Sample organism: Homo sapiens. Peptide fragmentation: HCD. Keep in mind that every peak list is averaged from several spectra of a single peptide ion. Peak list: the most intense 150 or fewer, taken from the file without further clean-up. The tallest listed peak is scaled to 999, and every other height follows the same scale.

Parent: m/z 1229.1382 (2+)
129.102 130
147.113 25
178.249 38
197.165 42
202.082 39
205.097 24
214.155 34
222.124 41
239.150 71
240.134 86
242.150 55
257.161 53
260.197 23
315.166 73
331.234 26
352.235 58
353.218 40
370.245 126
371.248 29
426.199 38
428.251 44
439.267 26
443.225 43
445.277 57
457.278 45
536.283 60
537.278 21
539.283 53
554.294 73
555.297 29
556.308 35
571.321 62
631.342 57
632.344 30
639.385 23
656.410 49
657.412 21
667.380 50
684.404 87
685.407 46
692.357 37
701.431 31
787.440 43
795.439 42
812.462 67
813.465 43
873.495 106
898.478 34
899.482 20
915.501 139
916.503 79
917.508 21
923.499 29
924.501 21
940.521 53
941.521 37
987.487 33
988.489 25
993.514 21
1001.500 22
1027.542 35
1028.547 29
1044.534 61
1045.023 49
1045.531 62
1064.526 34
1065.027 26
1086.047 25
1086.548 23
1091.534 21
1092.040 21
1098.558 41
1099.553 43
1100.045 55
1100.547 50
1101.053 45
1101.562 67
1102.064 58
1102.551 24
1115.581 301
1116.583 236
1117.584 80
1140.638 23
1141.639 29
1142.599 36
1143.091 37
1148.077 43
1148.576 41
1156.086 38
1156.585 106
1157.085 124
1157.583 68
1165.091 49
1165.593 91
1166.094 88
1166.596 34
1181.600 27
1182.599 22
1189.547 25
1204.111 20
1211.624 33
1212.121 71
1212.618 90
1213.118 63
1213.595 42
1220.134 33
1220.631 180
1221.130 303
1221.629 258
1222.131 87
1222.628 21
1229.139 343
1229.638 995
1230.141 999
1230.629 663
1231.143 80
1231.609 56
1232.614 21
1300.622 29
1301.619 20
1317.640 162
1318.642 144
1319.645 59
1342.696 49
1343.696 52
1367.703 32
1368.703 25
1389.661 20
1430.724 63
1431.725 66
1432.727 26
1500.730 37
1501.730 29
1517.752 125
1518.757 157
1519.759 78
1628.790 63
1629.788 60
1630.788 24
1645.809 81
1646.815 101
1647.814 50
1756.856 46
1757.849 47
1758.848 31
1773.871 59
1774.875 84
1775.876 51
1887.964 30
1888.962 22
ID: KQISNLQQSISDAEQRGENALK
Confidence: 0.99
Other contenders: none found
Monoisotopic mass: 2456.2619 Da; Explained intensity: 59%; Backbone bonds with an ion: 18 of 21; Protein match: Keratin, type II cytoskeletal 1 (KRT1, P04264); Position in protein: 417-438; Order not shown by the fragments: S11-D12, A13-E14, G17-E18
Peaks accounted for: 1229.139 -> parent++, 1221.130 -> parent-NH3++ isotope, 1115.581 -> y10+, 1221.629 -> parent-NH3++ 2nd isotope, 1116.583 -> y10+ isotope, 1220.631 -> parent-NH3++, 1317.640 -> y12+, 1518.757 -> y14+ isotope, 1318.642 -> y12+ isotope, 915.501 -> y8+, 129.102 -> y1-H2O+, 370.245 -> b3+, 1517.752 -> y14+, 1157.085 -> y21-NH3++ isotope, 1156.585 -> y21-NH3++, 1646.815 -> y15+ isotope, 1165.593 -> y21++ isotope, 1166.094 -> y21++ 2nd isotope, 1222.131 -> parent-NH3++ 3rd isotope, 684.404 -> b6+, 240.134 -> b2-NH3+, 1774.875 -> y16+ isotope, 1645.809 -> y15+, 1117.584 -> y10+ 2nd isotope, 916.503 -> y8+ isotope, 1519.759 -> y14+ 2nd isotope, 554.294 -> b5-NH3+, 315.166 -> internal ISN, 239.150 -> b2-H2O+, 1157.583 -> y21-NH3++ 2nd isotope, 812.462 -> b7+, 1431.725 -> y13+ isotope, 1430.724 -> y13+, 1628.790 -> y15-NH3+, 571.321 -> b5+, 1629.788 -> y15-NH3+ isotope, 1319.645 -> y12+ 2nd isotope, 1773.871 -> y16+, 352.235 -> b3-H2O+, 631.342 -> y6+, 445.277 -> y4+, 1100.045 -> b20++ isotope, 242.150 -> internal QI, 257.161 -> b2+, 940.521 -> b8+, 1343.696 -> b12+ isotope, 1775.876 -> y16+ 2nd isotope, 1100.547 -> b20++ 2nd isotope, 1647.814 -> y15+ 2nd isotope, 667.380 -> b6-NH3+, 656.410 -> a6+, 1342.696 -> b12+, 1165.091 -> y21++, 1757.849 -> y16-NH3+ isotope, 1756.856 -> y16-NH3+, 685.407 -> b6+ isotope, 457.278 -> b4+, 1101.053 -> b20++ 3rd isotope, 428.251 -> y4-NH3+, 443.225 -> internal QISN, 813.465 -> b7+ isotope, 787.440 -> y7+, 1099.553 -> b20++, 795.439 -> b7-NH3+, 1098.558 -> y10-NH3+, 353.218 -> b3-NH3+, 202.082 -> internal SN, 1156.086 -> b21++, 1500.730 -> y14-NH3+, 941.521 -> b8+ isotope, 556.308 -> y5-H2O+, 1166.596 -> y21++ 3rd isotope, 214.155 -> internal QI-CO, 898.478 -> y8-NH3+, 1220.134 -> parent-H2O++, 1758.848 -> y16-NH3+ 2nd isotope, 632.344 -> y6+ isotope, 555.297 -> b5-NH3+ isotope, 371.248 -> b3+ isotope, 1300.622 -> y12-NH3+, 1501.730 -> y14-NH3+ isotope, 1141.639 -> b10+ isotope, 923.499 -> b8-NH3+, 439.267 -> b4-H2O+, 1432.727 -> y13+ 2nd isotope, 331.234 -> y3+, 147.113 -> y1+, 1630.788 -> y15-NH3+ 2nd isotope, 260.197 -> y2+, 1140.638 -> b10+, 917.508 -> y8+ 2nd isotope, 924.501 -> b8-NH3+ isotope, 657.412 -> a6+ isotope, 899.482 -> y8-NH3+ isotope, 1301.619 -> y12-NH3+ isotope